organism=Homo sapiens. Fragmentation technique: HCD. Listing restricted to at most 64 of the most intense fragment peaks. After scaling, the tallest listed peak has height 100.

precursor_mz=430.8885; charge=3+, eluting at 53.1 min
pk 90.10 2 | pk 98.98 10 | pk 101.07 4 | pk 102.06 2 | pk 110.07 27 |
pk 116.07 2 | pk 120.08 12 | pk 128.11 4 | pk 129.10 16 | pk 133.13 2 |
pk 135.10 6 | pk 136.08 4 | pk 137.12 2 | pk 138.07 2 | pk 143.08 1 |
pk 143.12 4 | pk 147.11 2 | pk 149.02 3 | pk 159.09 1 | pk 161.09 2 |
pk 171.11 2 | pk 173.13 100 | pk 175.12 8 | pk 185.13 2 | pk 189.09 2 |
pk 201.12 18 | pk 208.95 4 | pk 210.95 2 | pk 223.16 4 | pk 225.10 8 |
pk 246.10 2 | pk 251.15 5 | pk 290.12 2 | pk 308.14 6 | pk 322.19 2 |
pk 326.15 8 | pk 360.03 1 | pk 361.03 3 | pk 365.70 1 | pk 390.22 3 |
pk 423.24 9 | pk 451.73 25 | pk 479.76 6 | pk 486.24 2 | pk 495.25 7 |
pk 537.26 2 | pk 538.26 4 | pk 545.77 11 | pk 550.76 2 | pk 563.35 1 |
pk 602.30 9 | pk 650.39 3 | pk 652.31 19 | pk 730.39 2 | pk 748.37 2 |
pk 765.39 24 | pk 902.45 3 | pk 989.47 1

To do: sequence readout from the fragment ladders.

Precursor m/z 430.8885, charge 3+, neutral mass 1289.644 Da.

y-ion ladder, read starting at the C-terminus, from H2O plus a proton (19.018):
y1 175.12: +156.10 = R
y2 322.19: +147.07 = F
y3 423.24: +101.05 = T
y4 538.26: +115.02 = D
y5 652.31: +114.05 = N
y6 765.39: +113.08 = L/I
y7 902.45: +137.06 = H
y8 989.47: +87.02 = S
Difference between MH+ and the last y ion: 301.18 = a gap of unknown composition

Putting the steps together: (301.18 Da)SHLNDTFR. This is not a full sequence. I and L are not distinguished.

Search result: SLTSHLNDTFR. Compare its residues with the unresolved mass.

301.18 = SLT (calculated 301.164)
The whole peptide comes to 1289.636 Da, against 1289.644 measured.

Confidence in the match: 0.99
What each peak is:
a2: 173.13
immonium H: 110.07
y7 2+: 451.73
y6: 765.39
y5: 652.31
b2: 201.12
immonium F: 120.08
y9 2+: 545.77
y3: 423.24
y1: 175.12
int TSH: 326.15
int SH: 225.10
y8 2+: 495.25
int TSH-H2O: 308.14
int HL: 251.15
y4: 538.26
int HL-CO: 223.16
y7: 902.45
y9-NH3 2+: 537.26
y8-H2O 2+: 486.24
y2: 322.19
int TS-CO: 161.09
y6-NH3: 748.37
int TS: 189.09
y8: 989.47